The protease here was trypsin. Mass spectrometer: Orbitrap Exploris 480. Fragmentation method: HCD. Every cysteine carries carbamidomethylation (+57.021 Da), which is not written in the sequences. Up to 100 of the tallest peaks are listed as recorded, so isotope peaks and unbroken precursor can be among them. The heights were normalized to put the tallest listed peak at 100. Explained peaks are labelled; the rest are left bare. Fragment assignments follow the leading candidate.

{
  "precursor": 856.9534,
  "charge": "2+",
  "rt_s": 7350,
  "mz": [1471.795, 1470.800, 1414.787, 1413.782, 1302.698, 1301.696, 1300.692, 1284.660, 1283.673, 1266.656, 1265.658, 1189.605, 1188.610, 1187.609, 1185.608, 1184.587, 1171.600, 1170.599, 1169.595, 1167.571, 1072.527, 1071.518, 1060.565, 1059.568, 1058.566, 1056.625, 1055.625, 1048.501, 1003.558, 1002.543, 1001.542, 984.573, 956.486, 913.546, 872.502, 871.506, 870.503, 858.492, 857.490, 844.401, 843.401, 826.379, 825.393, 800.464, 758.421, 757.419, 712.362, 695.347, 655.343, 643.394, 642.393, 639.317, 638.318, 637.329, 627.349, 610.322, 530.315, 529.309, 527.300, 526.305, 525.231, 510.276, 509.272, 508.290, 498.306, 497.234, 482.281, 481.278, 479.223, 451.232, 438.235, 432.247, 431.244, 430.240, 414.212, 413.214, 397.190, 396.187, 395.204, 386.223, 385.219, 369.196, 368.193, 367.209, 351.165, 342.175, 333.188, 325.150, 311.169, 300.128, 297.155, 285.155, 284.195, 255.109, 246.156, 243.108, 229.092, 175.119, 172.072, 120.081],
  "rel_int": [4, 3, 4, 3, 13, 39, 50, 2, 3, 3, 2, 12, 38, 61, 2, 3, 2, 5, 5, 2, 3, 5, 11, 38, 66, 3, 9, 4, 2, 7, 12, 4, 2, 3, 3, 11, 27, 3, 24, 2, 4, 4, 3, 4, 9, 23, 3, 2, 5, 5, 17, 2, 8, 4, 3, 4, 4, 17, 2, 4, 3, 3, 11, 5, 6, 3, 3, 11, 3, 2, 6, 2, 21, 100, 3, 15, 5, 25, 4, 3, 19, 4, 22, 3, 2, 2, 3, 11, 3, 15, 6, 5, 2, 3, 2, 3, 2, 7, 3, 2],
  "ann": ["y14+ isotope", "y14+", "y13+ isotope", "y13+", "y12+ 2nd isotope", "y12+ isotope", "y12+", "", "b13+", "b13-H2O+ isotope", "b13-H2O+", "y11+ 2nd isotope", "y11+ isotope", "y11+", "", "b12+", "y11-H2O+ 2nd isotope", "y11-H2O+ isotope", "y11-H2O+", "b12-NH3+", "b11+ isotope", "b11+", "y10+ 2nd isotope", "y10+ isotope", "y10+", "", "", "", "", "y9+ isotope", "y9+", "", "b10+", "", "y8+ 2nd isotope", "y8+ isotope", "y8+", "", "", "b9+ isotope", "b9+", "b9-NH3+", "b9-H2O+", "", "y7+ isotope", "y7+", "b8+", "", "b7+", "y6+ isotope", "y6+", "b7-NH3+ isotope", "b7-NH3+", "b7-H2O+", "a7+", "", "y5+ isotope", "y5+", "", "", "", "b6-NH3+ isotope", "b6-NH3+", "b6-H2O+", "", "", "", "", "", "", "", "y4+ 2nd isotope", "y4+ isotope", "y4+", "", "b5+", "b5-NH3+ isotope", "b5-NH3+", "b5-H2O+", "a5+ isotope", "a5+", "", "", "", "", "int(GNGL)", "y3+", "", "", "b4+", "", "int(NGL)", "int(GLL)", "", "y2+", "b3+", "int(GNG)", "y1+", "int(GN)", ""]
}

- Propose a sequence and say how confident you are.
  AGNGLLEGMLDLVPSAR
Match confidence: very strong

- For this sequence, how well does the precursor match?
  Calc. m/z 856.9536, error -0.3 ppm.

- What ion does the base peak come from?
  m/z 430.240 is y4+: the last 4 residues (PSAR), charge 1+.